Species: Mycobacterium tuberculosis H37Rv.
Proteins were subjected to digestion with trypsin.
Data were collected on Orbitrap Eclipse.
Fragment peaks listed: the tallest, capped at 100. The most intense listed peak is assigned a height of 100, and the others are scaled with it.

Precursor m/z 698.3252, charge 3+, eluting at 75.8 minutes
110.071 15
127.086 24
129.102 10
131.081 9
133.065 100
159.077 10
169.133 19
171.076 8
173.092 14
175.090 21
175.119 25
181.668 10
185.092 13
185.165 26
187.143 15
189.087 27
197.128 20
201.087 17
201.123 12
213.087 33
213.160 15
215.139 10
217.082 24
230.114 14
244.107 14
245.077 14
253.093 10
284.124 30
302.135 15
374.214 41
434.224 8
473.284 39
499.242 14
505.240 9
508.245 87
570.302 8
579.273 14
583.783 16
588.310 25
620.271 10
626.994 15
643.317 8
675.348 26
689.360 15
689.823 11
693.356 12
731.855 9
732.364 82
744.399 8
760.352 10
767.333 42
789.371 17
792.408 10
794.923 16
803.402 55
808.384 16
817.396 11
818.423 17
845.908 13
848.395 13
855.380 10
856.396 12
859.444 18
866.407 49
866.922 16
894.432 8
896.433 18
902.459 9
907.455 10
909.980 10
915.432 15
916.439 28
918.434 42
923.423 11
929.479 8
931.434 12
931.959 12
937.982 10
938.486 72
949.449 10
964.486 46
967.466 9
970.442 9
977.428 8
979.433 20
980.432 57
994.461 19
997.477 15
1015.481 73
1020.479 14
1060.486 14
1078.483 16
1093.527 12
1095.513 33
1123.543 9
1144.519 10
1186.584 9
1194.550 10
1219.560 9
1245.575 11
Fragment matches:
  175.119 y1 +R
  374.214 y4 +GAA
  473.284 y5 +V
  588.310 y6 +D
  675.348 y7 +S
  732.364 y8 +G
  803.402 y9 +A
  918.434 y10 +D
  1015.481 y11 +P
  508.245 y11^2
  1144.519 y12 +E
  1245.575 y13 +T
  244.107 b2 +GW
  848.395 b8
  949.449 b9 +T
  1078.483 b10 +E
  570.302 y6-H2O
  997.477 y11-H2O
  499.242 y11-H2O^2
  916.439 y19-H2O^2
  931.434 b9-H2O
  1060.486 b10-H2O
  284.124 PDA internal
  302.135 SDV internal
Putative peptide: GWGSTM[+15.9949]VLTEPDAGSDVGAAR
Assignment confidence: 99%
Molecular formula: C87H137N25O33S; Precursor mass error: +0.3 ppm; Intensity explained: 35%; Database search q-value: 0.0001; Observed mass: 2091.954 Da; Order not fixed by the main ion series: G1-W2, G3-L8, G18-A20
Another precursor seems to contribute: LGMTQVFDESNR (2+), giving y4 505.240, y6 767.333, y7 866.407, y8 994.461, y9 1095.513